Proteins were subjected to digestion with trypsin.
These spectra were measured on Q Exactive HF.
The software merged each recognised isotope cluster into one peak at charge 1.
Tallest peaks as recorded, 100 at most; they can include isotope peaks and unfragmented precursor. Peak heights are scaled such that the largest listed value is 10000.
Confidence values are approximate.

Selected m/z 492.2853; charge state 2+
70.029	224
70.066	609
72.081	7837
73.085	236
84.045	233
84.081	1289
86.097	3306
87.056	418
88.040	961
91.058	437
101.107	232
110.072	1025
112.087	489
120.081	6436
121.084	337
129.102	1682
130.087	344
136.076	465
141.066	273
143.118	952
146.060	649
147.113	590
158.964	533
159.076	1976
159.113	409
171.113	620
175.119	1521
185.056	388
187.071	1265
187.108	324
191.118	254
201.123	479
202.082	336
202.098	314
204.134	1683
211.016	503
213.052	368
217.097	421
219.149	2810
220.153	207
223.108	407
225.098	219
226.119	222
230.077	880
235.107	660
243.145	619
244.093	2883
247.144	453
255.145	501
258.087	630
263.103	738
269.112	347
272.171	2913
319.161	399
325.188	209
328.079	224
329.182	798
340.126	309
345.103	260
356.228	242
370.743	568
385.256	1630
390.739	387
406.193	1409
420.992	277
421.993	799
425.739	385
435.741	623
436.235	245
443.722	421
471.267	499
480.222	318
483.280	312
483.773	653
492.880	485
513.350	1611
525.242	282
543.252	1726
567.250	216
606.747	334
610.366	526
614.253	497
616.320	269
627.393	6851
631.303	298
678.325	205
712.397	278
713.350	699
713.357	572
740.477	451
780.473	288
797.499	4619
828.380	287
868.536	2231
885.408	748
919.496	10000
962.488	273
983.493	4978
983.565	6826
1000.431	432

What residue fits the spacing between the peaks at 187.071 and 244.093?
The two peaks differ by 57.022; this matches glycine (G), residue mass 57.021.

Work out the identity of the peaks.
y1 = 175.12, y2 = 272.17, y3 = 385.26, y4 = 513.35, y5 = 627.39, y6 = 740.48, y6^2+ = 370.74, y7 = 797.50, y8 = 868.54, b2 = 187.07, b3 = 244.09, b7 = 712.40, y2-NH3 = 255.15, y5-NH3 = 610.37, y7-NH3 = 780.47, y7-NH3^2+ = 390.74, a1 = 88.04, a2 = 159.08, p-H2O^2+ = 483.28, p-NH3^2+ = 483.77, p = 983.57, internal-INK = 356.23, imm P = 70.07, imm K-NH3 = 84.08, imm L/I = 86.10, imm N = 87.06, imm K = 101.11, imm R-NH3 = 112.09

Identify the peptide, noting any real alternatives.
DAGINKIPR
How sure: 99%

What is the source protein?
TatA subunit of twin-arginine targeting system (tatA1, A0A060HQM0), residues 68 to 76.

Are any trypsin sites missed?
Cleavage did not occur after K6; the total is 1.

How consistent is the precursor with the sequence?
+0.1 ppm, based on a calculated m/z of 492.2853.

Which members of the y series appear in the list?
y1, y2, y3, y4, y5, y6, y7 and y8.